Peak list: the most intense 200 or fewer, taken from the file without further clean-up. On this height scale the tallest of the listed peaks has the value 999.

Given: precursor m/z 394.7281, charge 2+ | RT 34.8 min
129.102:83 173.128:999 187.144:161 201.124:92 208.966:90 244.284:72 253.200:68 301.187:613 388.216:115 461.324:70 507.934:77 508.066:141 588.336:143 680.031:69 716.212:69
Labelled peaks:
301.187,y3
388.216,y4
588.336,y6
201.124,b2
129.102,y1-H2O
173.128,a2
Best candidate: SLSLSPGK (confidence 0.90)
Modifications: none | Theoretical neutral mass: 787.4440 Da | Share of listed intensity explained: 71% | Backbone bonds with an ion: 3 of 7 | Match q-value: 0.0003 | Protein: Immunoglobulin gamma-1 heavy chain (P0DOX5) | Location: 442-449 | Order taken from the database: S1-L2, S3-L4, P6-K8

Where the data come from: The study covers Mycobacterium tuberculosis and Homo sapiens. The protease used was trypsin. Instrument: Q Exactive, HCD.